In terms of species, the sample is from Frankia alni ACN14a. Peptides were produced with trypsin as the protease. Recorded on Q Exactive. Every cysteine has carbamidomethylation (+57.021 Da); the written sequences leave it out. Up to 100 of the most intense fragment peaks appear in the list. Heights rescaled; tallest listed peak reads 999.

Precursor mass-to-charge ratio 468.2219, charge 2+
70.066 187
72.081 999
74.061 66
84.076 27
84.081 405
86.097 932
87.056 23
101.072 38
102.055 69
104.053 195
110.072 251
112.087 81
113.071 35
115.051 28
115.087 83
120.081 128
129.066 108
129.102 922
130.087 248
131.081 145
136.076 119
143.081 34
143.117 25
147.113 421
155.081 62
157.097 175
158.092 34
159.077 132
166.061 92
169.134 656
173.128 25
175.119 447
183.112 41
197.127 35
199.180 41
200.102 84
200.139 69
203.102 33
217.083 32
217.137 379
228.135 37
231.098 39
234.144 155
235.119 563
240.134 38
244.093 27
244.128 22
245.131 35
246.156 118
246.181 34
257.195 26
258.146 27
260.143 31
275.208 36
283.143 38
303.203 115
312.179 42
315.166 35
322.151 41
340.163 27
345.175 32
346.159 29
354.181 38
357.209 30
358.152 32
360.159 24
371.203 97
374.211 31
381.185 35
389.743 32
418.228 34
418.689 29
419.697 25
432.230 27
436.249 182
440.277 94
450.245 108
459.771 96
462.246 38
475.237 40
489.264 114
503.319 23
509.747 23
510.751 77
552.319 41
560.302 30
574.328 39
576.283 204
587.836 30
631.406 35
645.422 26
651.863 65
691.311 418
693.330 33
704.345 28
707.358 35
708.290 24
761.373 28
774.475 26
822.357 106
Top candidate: LMDTYHR
Confidence in the match: near certain
Share of listed intensity explained: 29% | Bonds covered: 6 of 6
Peak assignments: 74.061 imm T | 86.097 imm L/I | 104.053 imm M | 110.072 imm H | 112.087 imm R-NH3 | 136.076 imm Y | 158.092 y1-NH3+ | 175.119 y1+ | 217.137 a2+ | 245.131 b2+ | 312.179 y2+ | 346.159 y5++ | 360.159 b3+ | 475.237 y3+ | 576.283 y4+ | 691.311 y5+ | 822.357 y6+